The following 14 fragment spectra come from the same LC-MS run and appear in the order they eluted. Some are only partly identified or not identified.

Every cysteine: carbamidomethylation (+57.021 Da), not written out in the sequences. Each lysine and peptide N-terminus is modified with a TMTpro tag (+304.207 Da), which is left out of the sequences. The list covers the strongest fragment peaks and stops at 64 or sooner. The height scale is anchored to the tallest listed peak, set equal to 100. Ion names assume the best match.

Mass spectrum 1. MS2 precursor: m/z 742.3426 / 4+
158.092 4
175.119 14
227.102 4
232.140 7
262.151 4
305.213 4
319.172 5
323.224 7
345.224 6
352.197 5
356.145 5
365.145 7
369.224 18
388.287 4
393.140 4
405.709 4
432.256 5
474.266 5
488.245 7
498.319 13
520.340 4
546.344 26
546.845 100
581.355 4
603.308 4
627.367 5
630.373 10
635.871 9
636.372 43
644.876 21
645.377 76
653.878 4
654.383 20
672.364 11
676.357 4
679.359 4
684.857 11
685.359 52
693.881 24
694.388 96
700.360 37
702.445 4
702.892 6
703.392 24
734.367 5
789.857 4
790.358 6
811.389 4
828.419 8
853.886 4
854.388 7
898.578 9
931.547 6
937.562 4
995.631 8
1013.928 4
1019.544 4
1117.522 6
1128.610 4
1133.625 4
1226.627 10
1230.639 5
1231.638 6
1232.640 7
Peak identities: 175.119: y1 +R, 232.140: y2 +G, 345.224: y3 +I, 474.266: y4 +E, 603.308: y5 +E, 700.360: y6 +P, 828.419: y7 +Q, 789.857: b12++, 853.886: b13++ +Q, 158.092: y1-NH3, 811.389: y7-NH3, 405.709: y7-H2O++, 305.213: tag ion, 790.358: b12++ isotope, 854.388: b13++ isotope
Leading candidate: DNQHQGSYSEGAQM(+15.99)N(+0.98)GIQPEEIGR (prob. 0.80)

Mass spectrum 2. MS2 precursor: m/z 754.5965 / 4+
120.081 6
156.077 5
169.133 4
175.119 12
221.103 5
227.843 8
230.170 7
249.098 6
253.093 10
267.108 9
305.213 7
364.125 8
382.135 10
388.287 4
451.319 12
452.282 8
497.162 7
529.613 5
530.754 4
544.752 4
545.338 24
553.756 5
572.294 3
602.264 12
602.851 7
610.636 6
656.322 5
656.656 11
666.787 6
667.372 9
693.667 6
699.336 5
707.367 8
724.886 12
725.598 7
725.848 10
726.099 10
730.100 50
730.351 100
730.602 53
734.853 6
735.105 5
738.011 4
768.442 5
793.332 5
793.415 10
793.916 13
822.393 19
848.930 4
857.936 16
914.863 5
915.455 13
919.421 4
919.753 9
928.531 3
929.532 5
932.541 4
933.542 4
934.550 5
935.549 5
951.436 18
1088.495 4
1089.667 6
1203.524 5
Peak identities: 175.119: y1 +R, 1089.667: y8, 545.338: y8++, 452.282: b1 +F, 848.930: y13-NH3++, 707.367: b4-H3PO4, 822.393: b5-H3PO4, 951.436: b6-H3PO4, 1088.495: b7-H3PO4, 544.752: b7-H3PO4++, 1203.524: b8-H3PO4, 602.264: b8-H3PO4++, 666.787: b9-H3PO4++, 364.125: internal DEH-H2O, 382.135: internal DEH, 497.162: internal DDEH, 120.081: imm F, 305.213: tag ion
Leading candidate: FAS(+79.97)DDEHDEHDENGATGPVKR at M+1 (prob. 0.35)

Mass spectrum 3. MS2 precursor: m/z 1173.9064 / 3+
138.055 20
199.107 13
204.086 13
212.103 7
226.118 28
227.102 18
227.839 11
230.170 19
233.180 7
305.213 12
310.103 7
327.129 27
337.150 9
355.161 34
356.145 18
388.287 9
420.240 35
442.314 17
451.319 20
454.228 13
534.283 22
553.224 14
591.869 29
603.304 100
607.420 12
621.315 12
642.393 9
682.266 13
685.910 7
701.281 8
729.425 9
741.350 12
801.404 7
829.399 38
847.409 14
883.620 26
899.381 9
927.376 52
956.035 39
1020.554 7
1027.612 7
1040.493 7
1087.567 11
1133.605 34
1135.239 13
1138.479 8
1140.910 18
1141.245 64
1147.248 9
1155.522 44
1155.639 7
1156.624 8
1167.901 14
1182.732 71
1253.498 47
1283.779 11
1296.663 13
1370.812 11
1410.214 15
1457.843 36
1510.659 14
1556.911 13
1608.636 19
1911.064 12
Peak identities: 451.319: y1 +K, 883.620: y2 +K, 442.314: y2++, 1182.732: y5 +PSD, 591.869: y5++, 1283.779: y6 +T, 642.393: y6++, 1370.812: y7 +S, 685.910: y7++, 1457.843: y8 +S, 729.425: y8++, 1556.911: y9 +V, 1911.064: y12 +PQE, 956.035: y12++, 1020.554: y13++ +E, 1133.605: y15++ +PE, 1296.663: y18++ +PND, 420.240: b1 +D, 534.283: b2 +N, 701.281: b3 +S(+79.97), 927.376: b5 +PE, 1138.479: b7 +PN, 1253.498: b8 +D, 1608.636: b11 +PEE, 603.304: b3-H3PO4, 829.399: b5-H3PO4, 1040.493: b7-H3PO4, 1155.522: b8-H3PO4, 1510.659: b11-H3PO4, 899.381: a5, 1140.910: p-H3PO4+++, 1167.901: p-NH3+++, 199.107: internal TP, 212.103: internal PN, 226.118: internal PQ, 227.102: internal PE, 327.129: internal PND, 337.150: internal EPQ-H2O, 355.161: internal EPQ, 356.145: internal PEE, 454.228: internal PQEV, 553.224: internal PEPND, 682.266: internal PNDPEE, 305.213: tag ion, 1141.245: p-H3PO4+++ isotope
Leading candidate: DNS(+79.97)PEPNDPEEPQEVSSTPSDKK at M+1 (prob. 0.99)
Taxon: Homo sapiens | Order not fixed by the main ion series: P4-E5, P6-N7, P9-E10, P12-E14, P19-D21

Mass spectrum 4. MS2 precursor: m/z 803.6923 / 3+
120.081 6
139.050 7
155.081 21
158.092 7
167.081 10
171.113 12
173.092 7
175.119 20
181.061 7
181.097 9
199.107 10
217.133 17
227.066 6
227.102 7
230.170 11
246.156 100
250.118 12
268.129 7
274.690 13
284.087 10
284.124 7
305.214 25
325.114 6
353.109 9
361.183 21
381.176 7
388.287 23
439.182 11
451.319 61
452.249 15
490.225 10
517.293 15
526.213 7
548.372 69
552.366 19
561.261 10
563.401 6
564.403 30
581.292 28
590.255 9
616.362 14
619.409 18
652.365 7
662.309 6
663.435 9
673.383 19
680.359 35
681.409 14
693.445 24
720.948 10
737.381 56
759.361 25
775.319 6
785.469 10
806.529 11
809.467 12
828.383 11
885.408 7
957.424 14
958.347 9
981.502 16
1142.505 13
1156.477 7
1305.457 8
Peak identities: 175.119: y1 +R, 246.156: y2 +A, 361.183: y3 +N(+0.98), 181.097: y3++, 490.225: y4 +E, 561.261: y5 +A, 662.309: y6 +T, 759.361: y7 +P, 452.249: b1 +M(+15.99), 581.292: b2 +E, 680.359: b3 +V, 737.381: b4 +G, 981.502: b6 +PF, 158.092: y1-NH3, 828.383: y8-H2O, 957.424: y9-H2O, 1142.505: y11-H2O, 517.293: b2-CH4SO, 616.362: b3-CH4SO, 673.383: b4-CH4SO, 652.365: a3, 120.081: imm F, 305.214: tag ion
Leading candidate: M(+15.99)EVGPFST(+79.97)GQESPTAEN(+0.98)AR (prob. 0.65)

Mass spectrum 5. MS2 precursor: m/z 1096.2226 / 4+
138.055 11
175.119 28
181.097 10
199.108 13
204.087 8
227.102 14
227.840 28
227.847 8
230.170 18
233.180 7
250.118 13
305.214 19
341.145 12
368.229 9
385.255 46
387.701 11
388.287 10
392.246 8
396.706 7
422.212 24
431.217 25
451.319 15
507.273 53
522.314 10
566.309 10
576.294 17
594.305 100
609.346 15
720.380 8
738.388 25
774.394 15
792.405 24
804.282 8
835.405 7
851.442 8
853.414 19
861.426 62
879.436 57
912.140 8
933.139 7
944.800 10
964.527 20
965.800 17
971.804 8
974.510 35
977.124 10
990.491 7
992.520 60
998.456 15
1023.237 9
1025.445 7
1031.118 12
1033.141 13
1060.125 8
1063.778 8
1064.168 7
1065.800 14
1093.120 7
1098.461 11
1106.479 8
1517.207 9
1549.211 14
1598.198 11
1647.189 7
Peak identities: 175.119: y1 +R, 385.255: y3 +PL, 522.314: y4 +H, 609.346: y5 +S, 738.388: y6 +E, 853.414: y7 +D, 392.246: b1 +S, 507.273: b2 +D, 594.305: b3 +S, 792.405: b5 +PT, 879.436: b6 +S, 992.520: b7 +L, 368.229: y3-NH3, 720.380: y6-H2O, 835.405: y7-H2O, 576.294: b3-H2O, 774.394: b5-H2O, 861.426: b6-H2O, 974.510: b7-H2O, 566.309: a3, 851.442: a6, 964.527: a7, 181.097: internal PT-H2O, 199.108: internal PT, 227.102: internal PE, 341.145: internal PEN, 305.214: tag ion
Leading candidate: SDSPTSLPENNM(+15.99)SDVSQLKS(+79.97)EES(+79.97)S(+79.97)DDESHPLR (prob. 0.10); or SDSPTSLPENNM(+15.99)SDVS(+79.97)QLKSEES(+79.97)S(+79.97)DDESHPLR (prob. 0.10); or SDSPTSLPENNM(+15.99)S(+79.97)DVSQLKSEES(+79.97)S(+79.97)DDESHPLR (prob. 0.10); or SDSPTSLPENNM(+15.99)SDVS(+79.97)QLKS(+79.97)EES(+79.97)SDDESHPLR (prob. 0.10)
These differ only in where the modification sits.

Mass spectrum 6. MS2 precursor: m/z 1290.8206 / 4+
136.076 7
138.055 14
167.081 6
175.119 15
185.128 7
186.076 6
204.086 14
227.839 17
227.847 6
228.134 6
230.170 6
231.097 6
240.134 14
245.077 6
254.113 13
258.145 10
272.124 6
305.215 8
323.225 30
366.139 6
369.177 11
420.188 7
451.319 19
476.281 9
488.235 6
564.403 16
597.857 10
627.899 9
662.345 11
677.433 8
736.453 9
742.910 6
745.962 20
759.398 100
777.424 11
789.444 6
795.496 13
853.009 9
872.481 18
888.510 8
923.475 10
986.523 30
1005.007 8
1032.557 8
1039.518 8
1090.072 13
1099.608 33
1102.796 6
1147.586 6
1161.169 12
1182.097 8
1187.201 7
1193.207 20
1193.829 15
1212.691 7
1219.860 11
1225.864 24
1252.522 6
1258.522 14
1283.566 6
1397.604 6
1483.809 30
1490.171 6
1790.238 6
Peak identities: 175.119: y1 +R, 476.281: y4 +STL, 662.345: y6 +GE, 759.398: y7 +P, 872.481: y8 +L, 986.523: y9 +N, 1099.608: y10 +L, 1212.691: y11 +I, 1483.809: y14 +PSS, 597.857: b5++, 777.424: b8++ +ETE, 923.475: b10++ +YE, 1005.007: b11++ +Y, 1039.518: b12-H3PO4++, 254.113: internal PSS-H2O, 272.124: internal PSS, 136.076: imm Y, 305.215: tag ion
Leading candidate: RGEKDETEYEYS(+79.97)GSEEEEEENDS(+79.97)GEPSSILNLPGESTLR at M+1 (prob. 0.40); or RGEKDETEYEYS(+79.97)GS(+79.97)EEEEEENDSGEPSSILNLPGESTLR at M+1 (prob. 0.30); or RGEKDETEYEYSGS(+79.97)EEEEEENDS(+79.97)GEPSSILNLPGESTLR at M+1 (prob. 0.10)
These differ only in where the modification sits.

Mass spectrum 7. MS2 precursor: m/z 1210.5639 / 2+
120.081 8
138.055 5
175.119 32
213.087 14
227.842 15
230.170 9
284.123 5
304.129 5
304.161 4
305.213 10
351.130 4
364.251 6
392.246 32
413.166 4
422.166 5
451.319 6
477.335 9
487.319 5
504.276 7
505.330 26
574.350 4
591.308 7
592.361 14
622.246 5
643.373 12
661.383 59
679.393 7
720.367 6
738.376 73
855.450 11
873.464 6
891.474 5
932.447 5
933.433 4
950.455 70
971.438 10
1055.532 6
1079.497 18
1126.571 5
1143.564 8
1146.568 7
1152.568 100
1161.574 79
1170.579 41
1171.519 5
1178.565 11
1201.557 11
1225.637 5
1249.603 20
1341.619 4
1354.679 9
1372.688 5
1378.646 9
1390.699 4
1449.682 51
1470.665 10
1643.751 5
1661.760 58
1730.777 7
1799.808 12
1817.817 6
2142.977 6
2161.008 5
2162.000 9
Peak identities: 175.119: y1 +R, 304.161: y2 +E, 504.276: y4 +SI, 591.308: y5 +S, 738.376: y6 +F, 950.455: y8 +PD, 1079.497: y9 +E, 1178.565: y10 +V, 1249.603: y11 +A, 1378.646: y12 +E, 1449.682: y13 +A, 1661.760: y15 +PD, 392.246: b1 +S, 505.330: b2 +L, 592.361: b3 +S, 971.438: b6 +S(+79.97)PD, 1171.519: b8 +AE, 1341.619: b10 +AV, 1470.665: b11 +E, 720.367: y6-H2O, 932.447: y8-H2O, 933.433: y8-NH3, 1643.751: y15-H2O, 1730.777: y16-H3PO4, 1817.817: y17-H3PO4, 487.319: b2-H2O, 574.350: b3-H2O, 661.383: b4-H3PO4, 873.464: b6-H3PO4, 1372.688: b11-H3PO4, 364.251: a1, 477.335: a2, 1161.574: p-H3PO4++, 1201.557: p-H2O++, 213.087: internal PD, 284.123: internal PDA, 413.166: internal PDAE, 120.081: imm F, 305.213: tag ion
Leading candidate: SLSS(+79.97)PDAEAVEPDFSSIER (prob. 0.99)
Taxon: Homo sapiens | Specificity: one end was not made by the enzyme | Order not fixed by the main ion series: P5-D6, P12-D13, S16-I17

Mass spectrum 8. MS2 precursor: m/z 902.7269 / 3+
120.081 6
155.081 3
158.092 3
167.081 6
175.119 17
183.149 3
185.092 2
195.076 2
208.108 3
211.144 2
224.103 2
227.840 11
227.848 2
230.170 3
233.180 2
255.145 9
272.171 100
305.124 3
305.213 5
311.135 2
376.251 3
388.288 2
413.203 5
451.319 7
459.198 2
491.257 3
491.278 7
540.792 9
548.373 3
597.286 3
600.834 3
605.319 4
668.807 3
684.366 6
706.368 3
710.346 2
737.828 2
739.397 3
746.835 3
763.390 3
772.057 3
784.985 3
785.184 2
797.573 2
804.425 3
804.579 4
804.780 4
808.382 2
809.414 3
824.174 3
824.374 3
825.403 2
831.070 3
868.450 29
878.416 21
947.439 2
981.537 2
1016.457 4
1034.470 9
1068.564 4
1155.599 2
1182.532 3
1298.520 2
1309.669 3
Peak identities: 175.119: y1 +R, 272.171: y2 +P, 684.366: y6, 868.450: y8 +PS, 981.537: y9 +L, 1068.564: y10 +S, 1155.599: y11 +S, 1309.669: y13 +PG, 376.251: b1 +A, 491.278: b2 +D, 605.319: b4 +GG, 706.368: b5 +T, 763.390: b6 +G, 878.416: b7 +D, 158.092: y1-NH3, 255.145: y2-NH3, 947.439: b8-H2O, 1034.470: b9-H3PO4, 1298.520: b11-H3PO4, 155.081: internal PG, 167.081: internal PS-H2O, 183.149: internal LP-CO, 185.092: internal PS, 211.144: internal LP, 413.203: internal PLSD, 597.286: internal PSPLSD, 305.213: tag ion
Leading candidate: ADGGTGDSS(+79.97)PS(+79.97)PGSSLPSPLSDPR at M+1 (prob. 0.65); or ADGGTGDS(+79.97)SPS(+79.97)PGSSLPSPLSDPR at M+1 (prob. 0.30)
These differ only in where the modification sits.
Taxon: Homo sapiens

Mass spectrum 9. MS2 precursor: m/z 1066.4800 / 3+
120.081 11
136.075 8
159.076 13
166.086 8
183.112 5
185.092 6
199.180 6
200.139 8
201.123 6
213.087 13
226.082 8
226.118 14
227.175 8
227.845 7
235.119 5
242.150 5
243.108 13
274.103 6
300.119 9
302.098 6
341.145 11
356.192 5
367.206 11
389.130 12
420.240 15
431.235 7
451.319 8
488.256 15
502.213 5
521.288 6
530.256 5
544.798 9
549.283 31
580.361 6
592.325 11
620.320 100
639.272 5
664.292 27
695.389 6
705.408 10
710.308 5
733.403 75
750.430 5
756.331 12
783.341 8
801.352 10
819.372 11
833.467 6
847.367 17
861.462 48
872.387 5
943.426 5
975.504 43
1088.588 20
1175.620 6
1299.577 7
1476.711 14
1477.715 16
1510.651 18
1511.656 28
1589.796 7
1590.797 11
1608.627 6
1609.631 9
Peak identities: 166.086: y1 +F, 664.292: y6, 801.352: y7 +H, 872.387: y8 +A, 943.426: y9 +A, 1608.627: y15, 420.240: b1 +D, 549.283: b2 +E, 620.320: b3 +A, 733.403: b4 +L, 861.462: b5 +Q, 975.504: b6 +N, 1088.588: b7 +I, 1175.620: b8 +S, 1476.711: b11 +ADD, 1589.796: b12 +L, 783.341: y7-H2O, 1510.651: y15-H3PO4, 521.288: a2, 592.325: a3, 705.408: a4, 833.467: a5, 159.076: internal SA, 183.112: internal IS-H2O, 185.092: internal PD-CO, 201.123: internal IS, 213.087: internal PD, 226.118: internal PQ, 235.119: internal HP, 242.150: internal LQ, 243.108: internal QN, 274.103: internal SAD, 300.119: internal PDS, 302.098: internal ADD, 341.145: internal PQD, 356.192: internal LQN, 389.130: internal SADD, 120.081: imm F, 1477.715: b11 isotope, 1511.656: y15-H3PO4 isotope, 1590.797: b12 isotope, 1609.631: y15 isotope
Leading candidate: DEALQNISADDLPDSAS(+79.97)QAAHPQDSAF (prob. 0.55); or DEALQNISADDLPDS(+79.97)ASQAAHPQDSAF (prob. 0.40)
These differ only in where the modification sits.
Taxon: Homo sapiens

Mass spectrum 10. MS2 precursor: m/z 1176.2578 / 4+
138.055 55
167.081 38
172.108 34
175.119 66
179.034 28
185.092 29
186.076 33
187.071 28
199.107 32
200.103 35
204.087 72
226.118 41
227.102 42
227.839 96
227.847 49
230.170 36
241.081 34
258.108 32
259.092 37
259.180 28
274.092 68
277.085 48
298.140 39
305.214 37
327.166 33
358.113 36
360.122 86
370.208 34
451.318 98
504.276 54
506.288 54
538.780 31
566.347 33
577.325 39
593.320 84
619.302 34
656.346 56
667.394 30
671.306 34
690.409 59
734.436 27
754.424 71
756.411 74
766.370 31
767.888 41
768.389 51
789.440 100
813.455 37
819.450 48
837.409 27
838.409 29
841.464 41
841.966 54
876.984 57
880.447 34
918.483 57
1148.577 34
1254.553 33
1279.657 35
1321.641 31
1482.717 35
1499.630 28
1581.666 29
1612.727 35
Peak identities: 175.119: y1 +R, 504.276: y4 +SLE, 619.302: y5 +D, 766.370: y6 +F, 837.409: y7 +A, 1254.553: y11, 756.411: b9++, 841.464: b11++ +LG, 876.984: b12++ +A, 1581.666: y14-CH4SO, 305.214: tag ion, 838.409: y7 isotope, 841.966: b11++ isotope
Leading candidate: KLSGEGDTDLGALSNDGS(+79.97)DDGPS(+79.97)VM(+15.99)DETSNDAFDSLER at M+1 (prob. 0.20); or KLSGEGDTDLGALS(+79.97)NDGS(+79.97)DDGPSVM(+15.99)DETSNDAFDSLER at M+1 (prob. 0.15); or KLSGEGDTDLGALS(+79.97)NDGSDDGPS(+79.97)VM(+15.99)DETSNDAFDSLER at M+1 (prob. 0.10); or KLSGEGDTDLGALS(+79.97)N(+0.98)DGS(+79.97)DDGPSVM(+15.99)DETSNDAFDSLER (prob. 0.10)

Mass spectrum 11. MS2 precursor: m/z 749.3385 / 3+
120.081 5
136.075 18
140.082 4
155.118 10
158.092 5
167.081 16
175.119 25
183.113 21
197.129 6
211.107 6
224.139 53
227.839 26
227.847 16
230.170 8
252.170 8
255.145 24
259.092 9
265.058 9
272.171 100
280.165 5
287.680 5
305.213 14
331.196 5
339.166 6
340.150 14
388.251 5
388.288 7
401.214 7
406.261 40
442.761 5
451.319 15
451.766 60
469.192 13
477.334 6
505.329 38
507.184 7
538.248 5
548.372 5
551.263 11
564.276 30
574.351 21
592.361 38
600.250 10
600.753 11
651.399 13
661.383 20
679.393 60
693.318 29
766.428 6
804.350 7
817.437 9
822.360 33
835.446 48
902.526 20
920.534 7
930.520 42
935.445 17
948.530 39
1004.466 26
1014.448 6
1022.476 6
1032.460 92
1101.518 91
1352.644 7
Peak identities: 175.119: y1 +R, 272.171: y2 +P, 401.214: y3 +E, 564.276: y4 +Y, 693.318: y5 +E, 822.360: y6 +E, 935.445: y7 +L, 600.250: y9++ +PS(+79.97), 406.261: b1 +T, 505.329: b2 +V, 592.361: b3 +S, 679.393: b4 +S, 766.428: b5 +S, 158.092: y1-NH3, 255.145: y2-NH3, 804.350: y6-H2O, 1004.466: y8-H3PO4, 1101.518: y9-H3PO4, 551.263: y9-H3PO4++, 574.351: b3-H2O, 661.383: b4-H2O, 835.446: b6-H3PO4, 948.530: b7-H3PO4, 477.334: a2, 651.399: a4, 259.092: internal EE, 265.058: internal PS(+79.97), 507.184: internal PS(+79.97)LE, 136.075: imm Y, 305.213: tag ion, 600.753: y9++ isotope
Leading candidate: TVSSSS(+79.97)LPS(+79.97)LEEYEPR at M+1 (prob. 0.90); or TVSSS(+79.97)SLPS(+79.97)LEEYEPR at M+1 (prob. 0.05)
These differ only in where the modification sits.
Taxon: Homo sapiens | Order not fixed by the main ion series: S6-L7, P8-S9

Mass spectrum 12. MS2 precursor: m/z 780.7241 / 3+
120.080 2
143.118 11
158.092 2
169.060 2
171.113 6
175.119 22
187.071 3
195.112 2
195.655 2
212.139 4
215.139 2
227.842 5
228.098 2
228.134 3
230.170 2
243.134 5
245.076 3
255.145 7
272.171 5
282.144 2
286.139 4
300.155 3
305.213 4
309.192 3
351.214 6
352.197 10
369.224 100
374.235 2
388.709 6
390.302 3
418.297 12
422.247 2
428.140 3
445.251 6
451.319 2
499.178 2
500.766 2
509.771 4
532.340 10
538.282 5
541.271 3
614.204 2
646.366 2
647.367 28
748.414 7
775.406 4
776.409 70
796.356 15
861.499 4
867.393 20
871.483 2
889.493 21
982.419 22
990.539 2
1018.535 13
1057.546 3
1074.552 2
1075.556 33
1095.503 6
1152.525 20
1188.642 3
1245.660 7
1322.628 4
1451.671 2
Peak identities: 175.119: y1 +R, 272.171: y2 +P, 369.224: y3 +P, 541.271: y5 +GD, 796.356: y8 +GS(-18.01)E, 867.393: y9 +A, 982.419: y10 +D, 1095.503: y11 +L, 1152.525: y12 +G, 1322.628: y14 +GL, 1451.671: y15 +E, 418.297: b1 +I, 532.340: b2 +N, 647.367: b3 +D, 776.409: b4 +E, 889.493: b5 +L, 1018.535: b6 +E, 1075.556: b7 +G, 1188.642: b8 +L, 1245.660: b9 +G, 158.092: y1-NH3, 255.145: y2-NH3, 351.214: y3-H2O, 352.197: y3-NH3, 871.483: b5-H2O, 1057.546: b7-H2O, 390.302: a1, 748.414: a4, 861.499: a5, 990.539: a6, 143.118: internal GL-CO, 169.060: internal EG-H2O, 171.113: internal GL, 187.071: internal EG, 195.112: internal PP, 215.139: internal EL-CO, 228.134: internal GLG, 243.134: internal EL, 245.076: internal DE, 282.144: internal LEG-H2O, 286.139: internal GLD, 300.155: internal LEG, 305.213: tag ion
Leading candidate: INDELEGLGLDAGS(-18.01)EGDPPR (prob. 0.85)
Taxon: Homo sapiens | Order not fixed by the main ion series: G13-E15, G16-D17

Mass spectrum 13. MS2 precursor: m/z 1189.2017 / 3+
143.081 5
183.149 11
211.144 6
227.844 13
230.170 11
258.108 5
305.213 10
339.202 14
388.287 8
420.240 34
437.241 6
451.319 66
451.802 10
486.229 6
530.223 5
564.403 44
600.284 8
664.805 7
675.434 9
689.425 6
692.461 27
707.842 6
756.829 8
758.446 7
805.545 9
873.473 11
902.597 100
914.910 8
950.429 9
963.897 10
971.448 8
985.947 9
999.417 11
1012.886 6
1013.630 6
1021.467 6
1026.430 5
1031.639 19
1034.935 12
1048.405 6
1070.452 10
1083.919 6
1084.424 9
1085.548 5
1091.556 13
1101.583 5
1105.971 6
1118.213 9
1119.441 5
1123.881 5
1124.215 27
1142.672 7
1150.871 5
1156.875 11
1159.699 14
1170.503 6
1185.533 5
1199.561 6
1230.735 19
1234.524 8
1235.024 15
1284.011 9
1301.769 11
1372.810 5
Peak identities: 451.319: y1 +K, 564.403: y2 +L, 692.461: y3 +Q, 805.545: y4 +L, 902.597: y5 +P, 451.802: y5++, 1031.639: y6 +E, 1159.699: y7 +Q, 1230.735: y8 +A, 1301.769: y9 +A, 1372.810: y10 +A, 420.240: b1 +D, 689.425: b3 +IR, 971.448: b5 +S(+79.97)D, 486.229: b5++, 1199.561: b7 +VE, 600.284: b7++, 664.805: b8++ +E, 675.434: y3-NH3, 1013.630: y6-H2O, 1142.672: y7-NH3, 758.446: b4-H3PO4, 873.473: b5-H3PO4, 437.241: b5-H3PO4++, 1101.583: b7-H3PO4, 756.829: b10-H3PO4++, 1012.886: b14-H3PO4++, 1048.405: b15-H3PO4++, 1083.919: b16-H3PO4++, 1119.441: b17-H3PO4++, 143.081: internal AA, 183.149: internal PL-CO, 211.144: internal PL, 258.108: internal QE, 339.202: internal PLQ, 305.213: tag ion, 1084.424: b16-H3PO4++ isotope
Leading candidate: DIRS(+79.97)DVEES(+79.97)DSS(+79.97)EEAAAAQEPLQLK (prob. 0.50); or DIRS(+79.97)DVEES(+79.97)DS(+79.97)SEEAAAAQEPLQLK (prob. 0.45)
These differ only in where the modification sits.
Taxon: Homo sapiens

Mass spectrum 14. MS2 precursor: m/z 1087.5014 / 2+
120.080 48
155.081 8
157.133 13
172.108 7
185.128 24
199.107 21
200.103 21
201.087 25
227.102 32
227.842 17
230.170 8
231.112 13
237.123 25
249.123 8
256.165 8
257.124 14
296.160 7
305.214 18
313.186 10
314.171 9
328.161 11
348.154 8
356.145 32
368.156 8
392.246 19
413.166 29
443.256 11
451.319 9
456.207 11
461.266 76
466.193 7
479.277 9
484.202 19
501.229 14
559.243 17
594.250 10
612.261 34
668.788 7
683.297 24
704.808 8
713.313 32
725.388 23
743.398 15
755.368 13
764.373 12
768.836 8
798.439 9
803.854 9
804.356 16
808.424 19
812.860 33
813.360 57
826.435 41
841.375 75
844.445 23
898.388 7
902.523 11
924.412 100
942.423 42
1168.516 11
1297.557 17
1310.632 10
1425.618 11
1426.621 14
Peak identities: 237.123: y2 +FA, 392.246: b1 +S, 559.243: b2 +S(+79.97), 713.313: b4 +PG, 841.375: b5 +Q, 942.423: b6 +T, 1168.516: b8 +PE, 1297.557: b9 +E, 1425.618: b11 +GA, 348.154: y3-H2O, 461.266: b2-H3PO4, 743.398: b5-H3PO4, 844.445: b6-H3PO4, 924.412: b6-H2O, 256.165: internal ALA, 257.124: internal GAQ, 296.160: internal LAE-H2O, 313.186: internal QAL, 314.171: internal LAE, 328.161: internal GAQA, 356.145: internal PEE, 413.166: internal PEEG, 456.207: internal QTPE, 484.202: internal PEEGA, 612.261: internal PEEGAQ, 120.080: imm F, 305.214: tag ion, 1426.621: b11 isotope
Leading candidate: SS(+79.97)PGQTPEEGAQALAEFA (prob. 0.99)
Taxon: Homo sapiens | Specificity: one end was not made by the enzyme | Order not fixed by the main ion series: P3-G4, P7-E8, G10-A11, Q12-E16, F17-A18

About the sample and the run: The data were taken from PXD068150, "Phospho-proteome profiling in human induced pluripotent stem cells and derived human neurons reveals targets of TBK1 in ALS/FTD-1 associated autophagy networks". Biological source: Homo sapiens. The sample: method: TMTpro 18-plex, Orbitrap HCD MS2. The proteins were cleaved with trypsin. Fragmentation was carried out by HCD.